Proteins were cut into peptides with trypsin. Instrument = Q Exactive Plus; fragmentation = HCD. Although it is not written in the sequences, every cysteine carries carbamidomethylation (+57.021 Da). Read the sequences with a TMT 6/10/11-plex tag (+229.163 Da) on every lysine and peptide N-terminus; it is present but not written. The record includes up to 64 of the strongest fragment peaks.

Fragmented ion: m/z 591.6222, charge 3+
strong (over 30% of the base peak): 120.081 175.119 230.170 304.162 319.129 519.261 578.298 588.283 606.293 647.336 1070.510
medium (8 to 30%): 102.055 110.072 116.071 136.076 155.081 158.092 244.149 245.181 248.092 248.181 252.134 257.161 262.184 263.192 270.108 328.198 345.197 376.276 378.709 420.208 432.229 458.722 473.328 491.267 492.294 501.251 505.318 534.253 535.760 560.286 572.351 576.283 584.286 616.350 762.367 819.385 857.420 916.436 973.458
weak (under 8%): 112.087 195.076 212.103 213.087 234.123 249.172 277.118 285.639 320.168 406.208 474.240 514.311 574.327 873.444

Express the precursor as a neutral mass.
The neutral mass is 1771.845 Da, from (m/z − 1.00728) × 3.

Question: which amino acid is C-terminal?
That is arginine (R).

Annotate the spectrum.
{"175.119": "y1+", "304.162": "y2+", "534.253": "y4+", "647.336": "y5+", "762.367": "y6+", "819.385": "y7+", "916.436": "y8+", "458.722": "y8++", "973.458": "y9+", "1070.510": "y10+", "535.760": "y10++", "584.286": "y11++", "345.197": "b1+", "432.229": "b2+", "519.261": "b3+", "606.293": "b4+", "857.420": "b7+", "158.092": "y1-NH3+", "501.251": "b3-H2O+", "588.283": "b4-H2O+", "491.267": "a3+", "578.298": "a4+", "155.081": "internal PG", "212.103": "internal GPG", "252.134": "internal PPG", "270.108": "internal PGD", "406.208": "internal PPGPG", "102.055": "imm. E", "112.087": "imm. R-NH3", "230.170": "intact tag"}

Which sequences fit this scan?
- DSSSPPGPGDLTEER (very strong, 99%)

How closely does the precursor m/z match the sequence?
The theoretical m/z is 591.6215, which gives an error of +1.2 ppm.

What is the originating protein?
Signal-induced proliferation-associated protein 1 (Sipa1, P46062), residues 809 to 823.